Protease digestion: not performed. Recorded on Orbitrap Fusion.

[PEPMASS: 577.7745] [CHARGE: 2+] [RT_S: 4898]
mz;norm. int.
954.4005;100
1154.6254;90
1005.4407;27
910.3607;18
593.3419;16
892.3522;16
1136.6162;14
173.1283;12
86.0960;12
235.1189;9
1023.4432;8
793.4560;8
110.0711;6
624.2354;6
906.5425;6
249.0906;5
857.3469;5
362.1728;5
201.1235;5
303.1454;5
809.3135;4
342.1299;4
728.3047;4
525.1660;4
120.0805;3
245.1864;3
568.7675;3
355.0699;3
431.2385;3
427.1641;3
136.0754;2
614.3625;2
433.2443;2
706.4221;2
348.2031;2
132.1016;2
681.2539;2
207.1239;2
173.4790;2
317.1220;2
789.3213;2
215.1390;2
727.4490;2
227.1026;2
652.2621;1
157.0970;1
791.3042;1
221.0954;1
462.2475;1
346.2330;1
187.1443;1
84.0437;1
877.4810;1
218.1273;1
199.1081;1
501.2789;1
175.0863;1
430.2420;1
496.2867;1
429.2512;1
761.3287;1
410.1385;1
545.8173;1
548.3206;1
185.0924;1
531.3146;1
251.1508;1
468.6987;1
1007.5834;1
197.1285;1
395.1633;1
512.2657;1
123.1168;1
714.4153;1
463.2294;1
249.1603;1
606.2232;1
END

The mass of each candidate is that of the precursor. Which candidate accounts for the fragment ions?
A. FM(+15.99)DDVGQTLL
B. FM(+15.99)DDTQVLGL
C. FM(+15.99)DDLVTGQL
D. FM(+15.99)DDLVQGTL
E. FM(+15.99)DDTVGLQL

A.

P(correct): 0.99
Marked peaks:
y1	132.1016
y2	245.1864
y3	346.2330
y5	531.3146
b3	410.1385
b4	525.1660
b5	624.2354
b6	681.2539
b7	809.3135
b8	910.3607
b9	1023.4432
b5-H2O	606.2232
b7-H2O	791.3042
b8-H2O	892.3522
b9-H2O	1005.4407
precursor-H2O++	568.7675
immonium Q-NH3	84.0437
immonium L/I	86.0960
immonium F	120.0805